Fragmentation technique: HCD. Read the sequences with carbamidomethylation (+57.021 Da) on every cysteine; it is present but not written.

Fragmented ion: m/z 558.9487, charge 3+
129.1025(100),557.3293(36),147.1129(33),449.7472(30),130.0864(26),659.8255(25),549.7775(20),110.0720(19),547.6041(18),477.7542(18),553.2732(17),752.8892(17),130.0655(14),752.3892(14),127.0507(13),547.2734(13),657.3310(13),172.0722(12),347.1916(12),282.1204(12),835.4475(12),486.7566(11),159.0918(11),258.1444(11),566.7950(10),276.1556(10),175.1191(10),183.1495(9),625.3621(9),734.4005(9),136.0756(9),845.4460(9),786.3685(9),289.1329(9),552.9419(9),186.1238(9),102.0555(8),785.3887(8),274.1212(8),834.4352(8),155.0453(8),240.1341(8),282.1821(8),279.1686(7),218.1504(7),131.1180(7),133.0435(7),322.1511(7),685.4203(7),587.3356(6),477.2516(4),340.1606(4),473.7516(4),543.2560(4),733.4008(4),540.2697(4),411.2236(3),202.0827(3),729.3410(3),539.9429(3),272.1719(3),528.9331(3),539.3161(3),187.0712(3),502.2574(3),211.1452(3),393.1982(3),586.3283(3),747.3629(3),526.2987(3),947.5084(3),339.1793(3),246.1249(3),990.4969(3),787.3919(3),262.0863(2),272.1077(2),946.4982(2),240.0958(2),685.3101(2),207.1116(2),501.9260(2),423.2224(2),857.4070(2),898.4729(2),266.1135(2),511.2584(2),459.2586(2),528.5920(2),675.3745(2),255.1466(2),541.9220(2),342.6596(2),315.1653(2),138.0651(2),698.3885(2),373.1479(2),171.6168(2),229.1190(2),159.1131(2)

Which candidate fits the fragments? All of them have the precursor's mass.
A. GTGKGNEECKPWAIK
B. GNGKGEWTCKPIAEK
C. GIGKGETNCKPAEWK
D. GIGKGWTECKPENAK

Answer B: GNGKGEWTCKPIAEK.

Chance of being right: 99%
Peak identities: 102.0555 (imm E), 129.1025 (y1-H2O), 130.0655 (y2-NH3++), 130.0864 (y1-NH3), 133.0435 (imm C(cam)), 147.1129 (y1), 155.0453 (b2-NH3), 159.0918 (imm W), 172.0722 (b2), 258.1444 (y2-H2O), 276.1556 (y2), 279.1686 (y5++), 282.1821 (internal PIA), 315.1653 (internal KGE), 339.1793 (b4-H2O), 340.1606 (b4-NH3), 347.1916 (y3), 373.1479 (internal GEW), 411.2236 (internal PIAE), 473.7516 (y8++), 501.9260 (y13+++), 502.2574 (y13+++ 13C), 539.3161 (y5-H2O), 539.9429 (y14+++), 543.2560 (b6), 552.9419 (precursor-H2O+++), 553.2732 (precursor-NH3+++), 557.3293 (y5), 566.7950 (y9++), 659.8255 (y11++), 685.4203 (y6), 729.3410 (b7), 752.3892 (y13++), 752.8892 (y13++ 13C), 845.4460 (y7), 946.4982 (y8), 947.5084 (y8 13C)